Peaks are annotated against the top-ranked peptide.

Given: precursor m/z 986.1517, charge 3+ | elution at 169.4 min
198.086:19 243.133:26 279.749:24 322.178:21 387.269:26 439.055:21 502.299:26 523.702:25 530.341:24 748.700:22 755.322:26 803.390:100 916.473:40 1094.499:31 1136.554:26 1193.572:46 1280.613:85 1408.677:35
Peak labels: y3 (387.269), y4 (502.299), y7 (803.390), y8 (916.473), y10 (1136.554), y11 (1193.572), y12 (1280.613), y13 (1408.677), b2 (243.133), b7 (755.322), b10 (1094.499)
Best hit: LENPGDEPLELIEVQSGGYLGEDDIVR [0.90]
PTMs: none | Chemical formula: C128H202N32O48 | Precursor mass error: -0.6 ppm | Observed mass: 2955.433 Da

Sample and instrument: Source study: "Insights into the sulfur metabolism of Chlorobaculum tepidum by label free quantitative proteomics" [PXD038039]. The sample is from Chlorobaculum tepidum TLS. Recorded for this sample: material: whole cell lysate; time: 40 hours post incubation. Digest: trypsin. Fragment ions were generated by HCD.